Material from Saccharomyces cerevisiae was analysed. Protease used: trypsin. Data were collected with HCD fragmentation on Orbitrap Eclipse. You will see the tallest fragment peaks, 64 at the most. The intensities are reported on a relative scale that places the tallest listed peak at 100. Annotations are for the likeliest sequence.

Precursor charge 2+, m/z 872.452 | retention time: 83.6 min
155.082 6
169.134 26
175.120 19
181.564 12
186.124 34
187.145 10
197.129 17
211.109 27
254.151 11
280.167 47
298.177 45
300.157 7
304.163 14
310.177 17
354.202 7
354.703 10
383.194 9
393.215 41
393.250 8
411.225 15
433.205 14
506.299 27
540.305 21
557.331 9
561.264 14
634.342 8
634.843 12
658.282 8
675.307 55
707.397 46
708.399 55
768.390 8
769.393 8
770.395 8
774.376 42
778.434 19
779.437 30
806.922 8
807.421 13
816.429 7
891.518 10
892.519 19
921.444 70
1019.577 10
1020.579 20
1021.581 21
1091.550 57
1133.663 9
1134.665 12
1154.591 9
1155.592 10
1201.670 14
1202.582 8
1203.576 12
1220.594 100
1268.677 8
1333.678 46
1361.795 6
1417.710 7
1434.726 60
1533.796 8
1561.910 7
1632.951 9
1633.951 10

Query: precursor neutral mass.
It comes to 1742.889 Da, via (m/z − 1.00728) × 2.

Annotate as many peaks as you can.
y1 175.120 | y2 304.163 | y3 433.205 | y4 561.264 | y5 675.307 | y6 774.376 | y7 921.444 | y8 1091.550 | y9 1220.594 | y10 1333.678 | y11 1434.726 | y12 1533.796 | b2 211.109 | b3 310.177 | b4 411.225 | y5-NH3 658.282 | y9-H2O 1202.582 | y9-NH3 1203.576 | y11-NH3 1417.710 | y13-H2O²⁺ 806.922 | y13-NH3²⁺ 807.421 | b4-H2O 393.215 | b5-H2O 506.299 | internal-PV-CO 169.134 | internal-PV 197.129 | internal-PVT-H2O 280.167 | internal-PVT 298.177 | internal-EK(ac) 300.157 | internal-PVTIE 540.305

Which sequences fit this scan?
- (ac)-APVTIEK(ac)FVNQEER - 99%

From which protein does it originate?
Transaminated amino acid decarboxylase (ARO10, Q06408), residues 2 to 15.

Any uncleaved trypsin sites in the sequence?
Zero missed sites.